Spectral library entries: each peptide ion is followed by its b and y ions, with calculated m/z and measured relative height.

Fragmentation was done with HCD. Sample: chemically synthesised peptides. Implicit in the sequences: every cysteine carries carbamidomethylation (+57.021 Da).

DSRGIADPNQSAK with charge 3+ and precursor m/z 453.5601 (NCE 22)
(147.113, 2) [y1]
(203.066, 2) [b2]
(265.140, 2) [b5 2+]
(300.659, 8) [b6 2+]
(305.182, 3) [y3]
(322.672, 100) [y6 2+]
(358.172, 28) [b7 2+]
(359.167, 2) [b3]
(380.185, 12) [y7 2+]
(406.698, 2) [b8 2+]
(415.704, 2) [y8 2+]
(433.241, 7) [y4]
(463.720, 2) [b9 2+]
(527.749, 2) [b10 2+]
(529.273, 26) [b5]
(547.283, 13) [y5]
(600.310, 23) [b6]
(644.336, 70) [y6]
(715.337, 60) [b7]
(759.363, 11) [y7]
(830.400, 4) [y8]

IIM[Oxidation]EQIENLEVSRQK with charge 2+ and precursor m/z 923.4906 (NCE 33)
(227.175, 44) [b2]
(374.211, 64) [b3]
(503.253, 8) [b4]
(518.305, 53) [y4]
(617.373, 14) [y5]
(631.312, 28) [b5]
(746.416, 42) [y6]
(810.406, 28) [y13 2+]
(859.500, 36) [y7]
(866.949, 14) [y14 2+]
(973.543, 56) [y8]
(1102.585, 100) [y9]
(1215.669, 75) [y10]
(1343.728, 11) [y11]
(1472.770, 31) [y12]

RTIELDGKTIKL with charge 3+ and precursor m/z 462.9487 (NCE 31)
(132.102, 52) [y1]
(186.124, 12) [b3 2+]
(187.144, 8) [y3 2+]
(250.645, 4) [b4 2+]
(258.156, 4) [b2]
(260.197, 28) [y2]
(330.226, 48) [y6 2+]
(371.240, 36) [b3]
(387.740, 8) [y7 2+]
(474.329, 20) [y4]
(500.283, 100) [b4]
(507.783, 24) [b9 2+]
(564.325, 12) [b10 2+]
(613.367, 20) [b5]
(628.372, 28) [b11 2+]
(659.445, 12) [y6]
(728.394, 56) [b6]
(774.472, 16) [y7]
(785.415, 12) [b7]
(913.510, 8) [b8]

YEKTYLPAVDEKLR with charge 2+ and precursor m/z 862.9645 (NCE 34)
(175.119, 6) [y1]
(288.203, 1) [y2]
(293.113, 7) [b2]
(416.298, 5) [y3]
(421.208, 5) [b3]
(464.267, 3) [y8 2+]
(522.256, 11) [b4]
(545.341, 18) [y4]
(660.367, 4) [y5]
(685.319, 4) [b5]
(716.912, 5) [y12 2+]
(759.436, 2) [y6]
(798.403, 5) [b6]
(830.473, 4) [y7]
(927.526, 100) [y8]
(1040.610, 24) [y9]
(1203.673, 24) [y10]
(1304.721, 22) [y11]
(1432.816, 3) [y12]

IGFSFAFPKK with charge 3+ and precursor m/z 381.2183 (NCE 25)
(147.113, 13) [y1]
(171.113, 16) [b2]
(186.634, 4) [y3 2+]
(260.168, 4) [y4 2+]
(275.208, 9) [y2]
(295.687, 1) [y5 2+]
(318.181, 1) [b3]
(369.221, 9) [y6 2+]
(372.261, 84) [y3]
(405.213, 3) [b4]
(412.737, 33) [y7 2+]
(486.271, 20) [y8 2+]
(498.271, 2) [b9 2+]
(514.782, 58) [y9 2+]
(519.329, 42) [y4]
(552.282, 3) [b5]
(590.366, 60) [y5]
(623.319, 3) [b6]
(737.434, 50) [y6]
(824.466, 100) [y7]

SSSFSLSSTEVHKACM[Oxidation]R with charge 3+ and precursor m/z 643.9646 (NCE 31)
(175.071, 19) [b2]
(175.119, 6) [y1]
(262.103, 6) [b3]
(409.172, 2) [b4]
(409.692, 8) [y6 2+]
(459.226, 6) [y7 2+]
(482.185, 5) [y3]
(496.204, 1) [b5]
(523.747, 2) [y8 2+]
(553.222, 15) [y4]
(574.271, 12) [y9 2+]
(609.288, 2) [b6]
(617.787, 24) [y10 2+]
(661.303, 84) [y11 2+]
(681.317, 12) [y5]
(717.845, 45) [y12 2+]
(761.361, 100) [y13 2+]
(818.376, 16) [y6]
(834.895, 32) [y14 2+]
(878.411, 31) [y15 2+]
(917.444, 7) [y7]
(1046.487, 2) [y8]
(1321.599, 2) [y11]

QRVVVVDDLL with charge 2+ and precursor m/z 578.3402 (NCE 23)
(132.102, 10) [y1]
(245.186, 12) [y2]
(341.224, 5) [b6 2+]
(384.235, 1) [b3]
(398.737, 4) [b7 2+]
(456.251, 65) [b8 2+]
(475.240, 3) [y4]
(483.304, 8) [b4]
(512.793, 28) [b9 2+]
(574.308, 4) [y5]
(582.372, 21) [b5]
(673.377, 2) [y6]
(681.441, 21) [b6]
(796.468, 7) [b7]
(911.495, 100) [b8]
(1024.579, 22) [b9]

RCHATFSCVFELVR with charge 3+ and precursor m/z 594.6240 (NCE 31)
(175.119, 20) [y1]
(227.603, 8) [b3 2+]
(263.121, 18) [b4 2+]
(274.187, 5) [y2]
(313.645, 32) [b5 2+]
(332.195, 2) [y5 2+]
(387.179, 14) [b6 2+]
(387.271, 18) [y3]
(430.695, 17) [b7 2+]
(454.198, 19) [b3]
(461.744, 2) [y7 2+]
(510.711, 19) [b8 2+]
(516.314, 27) [y4]
(525.235, 13) [b4]
(560.245, 7) [b9 2+]
(626.283, 17) [b5]
(663.382, 100) [y5]
(698.300, 5) [b11 2+]
(762.451, 38) [y6]
(773.351, 10) [b6]
(860.383, 9) [b7]
(922.482, 28) [y7]
(1009.514, 30) [y8]
(1020.414, 5) [b8]
(1119.482, 2) [b9]
(1156.582, 11) [y9]
(1257.630, 3) [y10]

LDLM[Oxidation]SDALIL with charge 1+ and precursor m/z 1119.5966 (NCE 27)
(342.202, 9) [b3]
(489.238, 19) [b4]
(576.270, 5) [b5]
(691.297, 16) [b6]
(762.334, 89) [b7]
(875.418, 100) [b8]
(988.502, 32) [b9]

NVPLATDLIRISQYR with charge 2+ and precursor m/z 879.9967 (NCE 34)
(175.119, 47) [y1]
(214.119, 20) [b2]
(311.171, 10) [b3]
(524.817, 90) [y8 2+]
(553.273, 12) [y4]
(582.330, 5) [y9 2+]
(666.357, 11) [y5]
(668.373, 6) [y11 2+]
(773.441, 100) [y13 2+]
(822.975, 7) [y14 2+]
(1163.653, 4) [y9]
(1264.701, 5) [y10]
(1421.811, 5) [b13]
(1448.822, 5) [y12]
(1545.875, 9) [y13]
(1584.874, 6) [b14]

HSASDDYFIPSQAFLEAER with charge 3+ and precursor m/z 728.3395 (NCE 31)
(175.119, 11) [y1]
(225.098, 4) [b2]
(296.135, 1) [b3]
(304.162, 4) [y2]
(375.199, 8) [y3]
(388.646, 1) [b7 2+]
(462.180, 1) [b8 2+]
(482.248, 4) [y8 2+]
(498.194, 3) [b5]
(504.241, 10) [y4]
(574.291, 26) [y10 2+]
(613.221, 18) [b6]
(617.325, 14) [y5]
(630.833, 3) [y11 2+]
(704.367, 2) [y12 2+]
(764.394, 24) [y6]
(776.285, 48) [b7]
(835.431, 23) [y7]
(923.353, 63) [b8]
(963.489, 11) [y8]
(1036.437, 26) [b9]
(1050.521, 19) [y9]
(1147.574, 100) [y10]
(1260.658, 3) [y11]

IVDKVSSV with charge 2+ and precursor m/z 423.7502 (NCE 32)
(118.086, 16) [y1]
(205.118, 15) [y2]
(213.160, 19) [b2]
(292.150, 5) [y3]
(367.208, 2) [y7 2+]
(391.219, 6) [y4]
(519.314, 15) [y5]
(555.350, 5) [b5]
(634.341, 100) [y6]
(642.382, 4) [b6]
(729.414, 3) [b7]
(733.409, 54) [y7]

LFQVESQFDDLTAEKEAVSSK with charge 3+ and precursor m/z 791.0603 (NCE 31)
(147.113, 41) [y1]
(234.145, 39) [y2]
(261.160, 88) [b2]
(321.177, 100) [y3]
(389.218, 98) [b3]
(420.245, 26) [y4]
(474.753, 5) [y9 2+]
(488.287, 11) [b4]
(491.282, 35) [y5]
(525.277, 13) [y10 2+]
(581.819, 17) [y11 2+]
(620.325, 35) [y6]
(639.333, 15) [y12 2+]
(696.846, 18) [y13 2+]
(748.420, 42) [y7]
(770.380, 52) [y14 2+]
(834.410, 15) [y15 2+]
(877.463, 35) [y8]
(877.926, 58) [y16 2+]
(942.447, 51) [y17 2+]
(948.500, 61) [y9]
(991.981, 37) [y18 2+]
(1026.002, 4) [b18 2+]
(1049.547, 82) [y10]
(1056.011, 10) [y19 2+]
(1162.631, 27) [y11]
(1277.658, 23) [y12]
(1392.685, 37) [y13]
(1539.754, 28) [y14]
(1754.844, 4) [y16]